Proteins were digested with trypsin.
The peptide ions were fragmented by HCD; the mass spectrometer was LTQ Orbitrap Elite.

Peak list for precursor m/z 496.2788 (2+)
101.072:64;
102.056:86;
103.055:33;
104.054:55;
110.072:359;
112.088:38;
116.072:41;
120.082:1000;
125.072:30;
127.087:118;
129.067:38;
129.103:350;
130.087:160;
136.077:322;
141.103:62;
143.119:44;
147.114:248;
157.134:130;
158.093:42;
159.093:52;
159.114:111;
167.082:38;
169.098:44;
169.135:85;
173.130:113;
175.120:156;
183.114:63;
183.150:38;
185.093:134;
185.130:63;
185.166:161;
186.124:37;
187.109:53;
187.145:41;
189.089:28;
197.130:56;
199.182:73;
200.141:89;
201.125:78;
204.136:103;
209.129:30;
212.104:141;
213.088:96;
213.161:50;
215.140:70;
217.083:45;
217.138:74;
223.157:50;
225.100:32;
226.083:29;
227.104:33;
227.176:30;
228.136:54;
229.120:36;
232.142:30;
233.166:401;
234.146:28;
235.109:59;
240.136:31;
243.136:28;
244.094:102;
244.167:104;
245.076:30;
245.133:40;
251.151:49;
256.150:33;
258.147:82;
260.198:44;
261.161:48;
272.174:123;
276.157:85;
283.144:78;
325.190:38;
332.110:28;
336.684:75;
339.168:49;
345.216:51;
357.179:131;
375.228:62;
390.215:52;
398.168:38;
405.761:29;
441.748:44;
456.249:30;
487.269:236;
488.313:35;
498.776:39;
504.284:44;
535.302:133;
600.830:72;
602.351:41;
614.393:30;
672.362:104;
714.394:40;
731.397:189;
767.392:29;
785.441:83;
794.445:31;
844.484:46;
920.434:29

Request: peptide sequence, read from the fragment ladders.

Precursor at m/z 496.2788 and 2+, hence neutral mass 990.543 Da.

Beginning at water plus a proton (19.018), read the y ions from the C-terminus:
y1 147.114: +128.096 = K
y2 276.157: +129.043 = E
y3 375.228: +99.071 = V
y4 488.313: +113.085 = L/I
y5 602.351: +114.038 = N
y6 731.397: +129.046 = E
y7 844.484: +113.087 = L/I
Delta mass, final y ion to intact peptide (MH+): 147.07 = F

Result: FIENLVEK, 990.539 Da (calculated). These steps cannot tell L from I.

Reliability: very high, 99%
Ions assigned: 102.06 = Imm-E; 120.08 = Imm-F; 129.10 = y1-H2O; 130.09 = y1-NH3; 147.11 = y1; 233.17 = a2; 258.15 = y2-H2O; 261.16 = b2; 276.16 = y2; 339.17 = int(IEN-H2O); 357.18 = int(IEN); 375.23 = y3; 456.25 = int(ENLV); 487.27 = p-H2O^2; 488.31 = y4; 602.35 = y5; 731.40 = y6; 844.48 = y7